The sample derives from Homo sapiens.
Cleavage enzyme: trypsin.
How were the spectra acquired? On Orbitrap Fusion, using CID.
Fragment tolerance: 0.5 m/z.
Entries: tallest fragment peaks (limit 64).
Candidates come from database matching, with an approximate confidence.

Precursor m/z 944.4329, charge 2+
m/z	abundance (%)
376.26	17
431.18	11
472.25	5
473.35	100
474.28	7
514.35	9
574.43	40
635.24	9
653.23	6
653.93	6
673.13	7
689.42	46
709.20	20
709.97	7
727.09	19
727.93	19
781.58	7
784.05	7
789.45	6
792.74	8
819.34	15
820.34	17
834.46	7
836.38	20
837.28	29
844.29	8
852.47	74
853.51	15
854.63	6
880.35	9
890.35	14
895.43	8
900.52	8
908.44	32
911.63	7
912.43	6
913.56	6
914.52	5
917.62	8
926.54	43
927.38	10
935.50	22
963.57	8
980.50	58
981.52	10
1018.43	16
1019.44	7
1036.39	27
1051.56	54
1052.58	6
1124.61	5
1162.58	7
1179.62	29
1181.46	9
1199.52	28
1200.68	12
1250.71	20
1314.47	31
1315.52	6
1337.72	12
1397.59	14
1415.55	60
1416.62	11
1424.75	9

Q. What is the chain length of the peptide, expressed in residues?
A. A total of 15 residues.

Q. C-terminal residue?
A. K = lysine.

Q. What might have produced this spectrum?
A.
* TDSC(cam)SSAQAQYDTPK(tmt)	99%

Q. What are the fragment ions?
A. 473.35 [y2], 852.47 [y5], 1415.55 [b13], 980.50 [y6], 1051.56 [y7], 689.42 [y4], 574.43 [y3], 908.44 [b9], 1314.47 [b12], 837.28 [b8], 1179.62 [y8], 1199.52 [b11], 1036.39 [b10], 935.50 [p-H2O²⁺], 836.38 [y13²⁺], 709.20 [b7], 1250.71 [y9], 820.34 [b8-NH3], 376.26 [y1], 1018.43 [b10-H2O], 819.34 [b8-H2O], 853.51 [y5+i], 1397.59 [b13-H2O], 890.35 [b9-H2O], 1337.72 [y10], 1200.68 [b11+i], 1416.62 [b13+i], 981.52 [y6+i], 880.35 [a9], 1181.46 [b11-H2O], 1424.75 [y11], 963.57 [y6-NH3], 474.28 [y2+i], 1162.58 [y8-NH3], 784.05 [y12-H2O²⁺], 834.46 [y5-H2O], 1052.58 [y7+i], 1315.52 [b12+i]

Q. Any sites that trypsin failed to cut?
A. There are none.

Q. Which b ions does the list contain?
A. b7, b8, b9, b10, b11, b12 and b13.